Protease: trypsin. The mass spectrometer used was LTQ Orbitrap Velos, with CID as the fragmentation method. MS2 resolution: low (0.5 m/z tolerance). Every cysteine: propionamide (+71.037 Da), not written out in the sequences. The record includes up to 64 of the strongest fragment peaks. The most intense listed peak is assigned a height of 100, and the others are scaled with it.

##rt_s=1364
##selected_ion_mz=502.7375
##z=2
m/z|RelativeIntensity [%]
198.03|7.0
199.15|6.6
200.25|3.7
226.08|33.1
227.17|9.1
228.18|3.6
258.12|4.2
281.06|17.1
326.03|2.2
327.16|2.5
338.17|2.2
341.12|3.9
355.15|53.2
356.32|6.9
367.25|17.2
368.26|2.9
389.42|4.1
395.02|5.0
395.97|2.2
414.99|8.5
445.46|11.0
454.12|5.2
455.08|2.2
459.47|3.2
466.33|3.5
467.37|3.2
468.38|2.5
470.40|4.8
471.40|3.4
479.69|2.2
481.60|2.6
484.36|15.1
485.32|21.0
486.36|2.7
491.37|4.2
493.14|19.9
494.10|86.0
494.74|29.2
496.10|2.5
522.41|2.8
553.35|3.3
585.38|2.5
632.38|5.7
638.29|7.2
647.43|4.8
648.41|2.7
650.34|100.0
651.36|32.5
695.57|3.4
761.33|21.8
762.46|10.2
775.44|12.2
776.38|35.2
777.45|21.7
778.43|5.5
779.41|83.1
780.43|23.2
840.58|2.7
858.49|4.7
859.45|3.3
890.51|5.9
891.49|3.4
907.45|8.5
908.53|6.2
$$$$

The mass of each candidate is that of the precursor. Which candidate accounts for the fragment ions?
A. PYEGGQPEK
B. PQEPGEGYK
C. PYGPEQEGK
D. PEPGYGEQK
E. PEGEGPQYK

B, which is PQEPGEGYK. The b and y ion matches total 4 for A, 13 for B, 4 for C, 7 for D and 8 for E.

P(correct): 0.99
Fragment annotation: 650.34 -> y6, 494.10 -> parent-H2O 2+, 779.41 -> y7, 355.15 -> b3, 226.08 -> b2, 651.36 -> y6 isotope, 780.43 -> y7 isotope, 761.33 -> y7-H2O, 367.25 -> y3, 445.46 -> y8-H2O 2+, 762.46 -> y7-H2O isotope, 907.45 -> y8, 638.29 -> b6, 356.32 -> b3 isotope, 908.53 -> y8 isotope, 890.51 -> y8-NH3, 632.38 -> y6-H2O, 858.49 -> b8, 891.49 -> y8-NH3 isotope, 553.35 -> y5, 859.45 -> b8 isotope, 368.26 -> y3 isotope, 327.16 -> a3, 338.17 -> b3-NH3